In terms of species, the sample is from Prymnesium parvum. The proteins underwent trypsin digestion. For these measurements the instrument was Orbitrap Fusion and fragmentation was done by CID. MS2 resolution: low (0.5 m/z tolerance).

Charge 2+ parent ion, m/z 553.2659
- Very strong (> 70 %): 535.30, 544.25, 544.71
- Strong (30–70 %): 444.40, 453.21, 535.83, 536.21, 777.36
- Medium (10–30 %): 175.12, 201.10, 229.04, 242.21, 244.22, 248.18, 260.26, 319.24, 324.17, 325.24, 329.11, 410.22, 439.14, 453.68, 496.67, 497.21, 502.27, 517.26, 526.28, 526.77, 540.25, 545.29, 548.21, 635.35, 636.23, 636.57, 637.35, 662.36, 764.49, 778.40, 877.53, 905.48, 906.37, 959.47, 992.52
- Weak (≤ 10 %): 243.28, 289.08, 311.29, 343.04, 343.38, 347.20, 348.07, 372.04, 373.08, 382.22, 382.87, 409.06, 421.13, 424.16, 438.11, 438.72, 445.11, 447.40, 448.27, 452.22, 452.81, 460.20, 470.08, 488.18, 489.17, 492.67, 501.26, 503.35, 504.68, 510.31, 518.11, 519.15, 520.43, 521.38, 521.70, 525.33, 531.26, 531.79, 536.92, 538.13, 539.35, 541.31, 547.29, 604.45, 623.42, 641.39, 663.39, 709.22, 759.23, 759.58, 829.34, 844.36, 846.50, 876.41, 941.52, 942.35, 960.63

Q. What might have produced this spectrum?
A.
1) LSQDC[Carbamidomethyl]NQLK - 99%

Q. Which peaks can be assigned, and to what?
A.
precursor-H2O++	544.25
y7++	453.21
b4+ or y7-H2O++	444.40
y6+	777.36
y5+	662.36
y7+	905.48
y2-H2O+	242.21
y6+ 13C	778.40
y8+	992.52
b2+	201.10
y2+	260.26
b8+	959.47
y4+	502.27
b3+	329.11
b7-NH3+	829.34
b7+	846.50
y5+ 13C	663.39
b8-H2O+	941.52
b3-H2O+	311.29
b8+ 13C	960.63